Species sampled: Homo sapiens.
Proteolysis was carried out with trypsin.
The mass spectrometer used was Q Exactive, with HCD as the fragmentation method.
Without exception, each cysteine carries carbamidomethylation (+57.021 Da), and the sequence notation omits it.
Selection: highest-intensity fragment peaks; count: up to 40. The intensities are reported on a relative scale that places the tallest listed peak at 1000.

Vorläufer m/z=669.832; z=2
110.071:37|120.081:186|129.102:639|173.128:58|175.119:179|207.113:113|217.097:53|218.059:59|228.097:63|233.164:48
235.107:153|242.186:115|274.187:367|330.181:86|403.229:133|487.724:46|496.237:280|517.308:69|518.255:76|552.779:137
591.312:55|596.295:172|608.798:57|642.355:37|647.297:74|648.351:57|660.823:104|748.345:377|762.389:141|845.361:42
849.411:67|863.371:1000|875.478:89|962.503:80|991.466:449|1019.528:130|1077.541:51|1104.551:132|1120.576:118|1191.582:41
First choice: FSLKDTEDEVR (confidence 0.99)
Modified residues: none | Explained intensity: 71% | Cleavages seen: 10 of 10 | Species: Homo sapiens | Observed mass: 1337.649 Da | Order not shown by the fragments: none
Fragment annotation: 175.119 -> y1, 274.187 -> y2, 403.229 -> y3, 518.255 -> y4, 647.297 -> y5, 748.345 -> y6, 863.371 -> y7, 991.466 -> y8, 496.237 -> y8++, 1104.551 -> y9, 552.779 -> y9++, 1191.582 -> y10, 596.295 -> y10++, 235.107 -> b2, 591.312 -> b5, 845.361 -> y7-H2O, 487.724 -> y8-NH3++, 217.097 -> b2-H2O, 330.181 -> b3-H2O, 207.113 -> a2, 660.823 -> p-H2O++, 242.186 -> internal LK, 120.081 -> imm F